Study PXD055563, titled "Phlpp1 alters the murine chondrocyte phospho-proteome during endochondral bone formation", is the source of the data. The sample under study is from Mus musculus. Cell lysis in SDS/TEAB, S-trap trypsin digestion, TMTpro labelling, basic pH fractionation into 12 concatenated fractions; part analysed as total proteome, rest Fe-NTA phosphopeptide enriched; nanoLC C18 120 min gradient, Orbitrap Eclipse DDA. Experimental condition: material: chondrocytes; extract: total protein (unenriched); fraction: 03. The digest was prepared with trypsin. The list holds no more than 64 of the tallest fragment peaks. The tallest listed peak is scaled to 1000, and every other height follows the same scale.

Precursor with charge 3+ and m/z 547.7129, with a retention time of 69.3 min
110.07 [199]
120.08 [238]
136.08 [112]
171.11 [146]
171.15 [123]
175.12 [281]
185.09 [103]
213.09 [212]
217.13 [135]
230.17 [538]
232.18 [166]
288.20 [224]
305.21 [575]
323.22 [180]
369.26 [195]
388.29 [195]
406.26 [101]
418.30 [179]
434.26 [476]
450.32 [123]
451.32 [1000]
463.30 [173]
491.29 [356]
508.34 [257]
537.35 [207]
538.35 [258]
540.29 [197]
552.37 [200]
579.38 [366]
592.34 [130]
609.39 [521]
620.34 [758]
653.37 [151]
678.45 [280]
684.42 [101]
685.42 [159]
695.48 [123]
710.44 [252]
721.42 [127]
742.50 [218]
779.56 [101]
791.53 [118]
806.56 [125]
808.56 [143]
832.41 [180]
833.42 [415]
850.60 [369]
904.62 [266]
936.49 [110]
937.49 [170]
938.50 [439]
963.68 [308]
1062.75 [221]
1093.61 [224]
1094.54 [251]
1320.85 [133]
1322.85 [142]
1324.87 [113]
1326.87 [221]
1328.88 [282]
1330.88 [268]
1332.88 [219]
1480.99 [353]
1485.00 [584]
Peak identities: 451.32 = y1, 305.21 = whole tag, 850.60 = b2, 579.38 = y3, 963.68 = b3, 678.45 = y4, 904.62 = y6, 508.34 = y2, 1062.75 = b4, 369.26 = b1²⁺, 791.53 = y5
Possible identities:
* (+304.21)-K(+304.21)LIVAGK(+304.21), probability 99%
Elemental formula: C58[13C]21H140N12[15N]6O17
Precursor error: -0.1 ppm
Bond coverage: 6 of 6
From protein: SRSF protein kinase 1 (Srpk1, O70551)
Location: 572-578
Species: Mus musculus